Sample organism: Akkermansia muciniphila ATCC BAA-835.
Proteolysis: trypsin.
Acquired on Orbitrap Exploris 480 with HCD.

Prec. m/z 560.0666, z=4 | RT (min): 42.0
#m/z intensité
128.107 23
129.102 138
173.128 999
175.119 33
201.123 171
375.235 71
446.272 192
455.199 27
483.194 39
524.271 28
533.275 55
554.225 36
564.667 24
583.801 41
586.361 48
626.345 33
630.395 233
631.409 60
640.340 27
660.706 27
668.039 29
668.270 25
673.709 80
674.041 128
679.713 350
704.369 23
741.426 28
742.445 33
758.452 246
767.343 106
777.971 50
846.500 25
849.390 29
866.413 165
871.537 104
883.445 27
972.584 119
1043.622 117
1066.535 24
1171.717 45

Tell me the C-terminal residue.
Arginine, i.e. R.

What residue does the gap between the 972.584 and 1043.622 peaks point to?
For a gap of 71.038, the match is alanine (A), with residue mass 71.037.

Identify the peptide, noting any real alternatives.
#1 SLGSSNHANVVKATLQALASLR - confident, 99%

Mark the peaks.
173.128  a2
175.119  y1
201.123  b2
375.235  y3
446.272  y4
564.667  y16+++
586.361  y11++
630.395  y6
660.706  y19+++
679.713  y20+++
741.426  y7-NH3
742.445  y14++
758.452  y7
777.971  y15++
846.500  y16++
871.537  y8
972.584  y9
1043.622  y10
1066.535  b11
1171.717  y11